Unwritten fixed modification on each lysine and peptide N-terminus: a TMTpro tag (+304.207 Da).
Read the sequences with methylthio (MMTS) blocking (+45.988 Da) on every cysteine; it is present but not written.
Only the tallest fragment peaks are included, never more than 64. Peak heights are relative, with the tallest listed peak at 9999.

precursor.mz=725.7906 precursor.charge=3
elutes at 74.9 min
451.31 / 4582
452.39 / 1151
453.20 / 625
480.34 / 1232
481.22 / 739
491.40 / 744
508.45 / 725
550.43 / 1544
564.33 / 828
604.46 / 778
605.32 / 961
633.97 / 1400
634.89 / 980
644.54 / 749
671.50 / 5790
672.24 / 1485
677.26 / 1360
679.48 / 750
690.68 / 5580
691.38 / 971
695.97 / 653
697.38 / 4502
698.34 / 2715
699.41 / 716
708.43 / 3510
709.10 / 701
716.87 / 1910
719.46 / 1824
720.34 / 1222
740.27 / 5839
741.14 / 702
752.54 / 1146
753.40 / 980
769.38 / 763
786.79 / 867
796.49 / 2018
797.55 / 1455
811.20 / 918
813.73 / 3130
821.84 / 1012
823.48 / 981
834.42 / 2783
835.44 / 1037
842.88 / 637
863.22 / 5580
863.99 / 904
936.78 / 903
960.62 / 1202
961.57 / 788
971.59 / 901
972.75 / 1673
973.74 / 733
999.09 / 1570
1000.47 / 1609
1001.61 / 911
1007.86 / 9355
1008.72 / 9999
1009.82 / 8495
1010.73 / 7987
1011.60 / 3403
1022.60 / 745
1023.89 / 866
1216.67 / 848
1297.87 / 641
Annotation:
y1: 451.31
y1 M+1: 452.39
b2: 491.40
y2: 550.43
b3: 604.46
b6(2+): 633.97
y6(2+): 671.50
y3-H2O: 679.48
b7(2+): 690.68
a4: 691.38
y3: 697.38
b4: 719.46
b8(2+): 740.27
y8(2+): 786.79
y4: 796.49
b9(2+): 813.73
b5: 834.42
b5 M+1: 835.44
y9(2+): 842.88
b10(2+): 863.22
Sequence: SVLDDKLVFVK, probability 99%
Modified residues: only the fixed ones; Molecular formula: C83[13C]21H174N16[15N]6O26; Calculated mass: 2174.3496 Da; Precursor error: +0.2 ppm; Share of listed intensity explained: 38%; Cleavages seen: 9 of 10; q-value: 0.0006; Species: Homo sapiens; Order not fixed by the main ion series: S1-V2

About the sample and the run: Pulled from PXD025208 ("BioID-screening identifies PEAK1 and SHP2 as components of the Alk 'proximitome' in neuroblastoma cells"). Origin (species): Homo sapiens. The sample: strain: neuroblastoma cell line expressing inducible ALK-BirA*; material: cells; extract: streptavidin pull-down of biotinylated proteins. For digestion, trypsin was used. How were the spectra acquired? On Orbitrap Fusion Lumos, using CID. Expect fragment mass errors of up to 0.5 m/z.